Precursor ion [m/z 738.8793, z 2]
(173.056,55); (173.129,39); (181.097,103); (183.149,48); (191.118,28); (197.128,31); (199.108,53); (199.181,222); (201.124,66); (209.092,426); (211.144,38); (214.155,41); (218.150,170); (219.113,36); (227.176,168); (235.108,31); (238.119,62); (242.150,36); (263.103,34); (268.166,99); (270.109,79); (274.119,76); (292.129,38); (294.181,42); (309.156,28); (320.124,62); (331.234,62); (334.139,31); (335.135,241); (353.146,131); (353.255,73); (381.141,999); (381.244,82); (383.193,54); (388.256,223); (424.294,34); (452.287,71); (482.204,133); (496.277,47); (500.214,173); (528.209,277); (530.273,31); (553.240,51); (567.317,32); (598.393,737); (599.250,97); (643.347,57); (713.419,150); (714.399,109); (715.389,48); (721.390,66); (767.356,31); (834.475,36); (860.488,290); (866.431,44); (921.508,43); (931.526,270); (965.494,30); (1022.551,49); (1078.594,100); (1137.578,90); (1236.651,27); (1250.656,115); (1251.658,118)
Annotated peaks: b4-H2O 381.141, y6 598.393, b2-H2O 209.092, y8 860.488, b5-H2O 528.209, y9 931.526, y4 388.256, y2 218.150, y7 713.419, y10 1078.594, PLG internal 268.166, b6-H2O 599.250, PGD internal 270.109, PLGLA internal 452.287, y2-NH3 201.124, y3 331.234, GDF internal 320.124, GD internal 173.056, DPLG internal 383.193, a2 199.108, PL-CO internal 183.149, PL internal 211.144, FA internal 219.113, GLA internal 242.150, DF internal 263.103, DFA internal 334.139, DF-CO internal 235.108, FA-CO internal 191.118
Candidate peptides:
1. EPGDFAFDPLGLAK - 99%
Chemical formula: C69H101N15O21
Calculated monoisotopic mass: 1475.7296 Da
Intensity explained: 63%
Bonds covered: 8 of 13
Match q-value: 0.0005
Observed mass: 1475.744 Da
Residues whose order the peaks leave open: E1-D4, P9-L10, A13-K14

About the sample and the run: The sample was digested using trypsin. Note that the instrument was Q Exactive.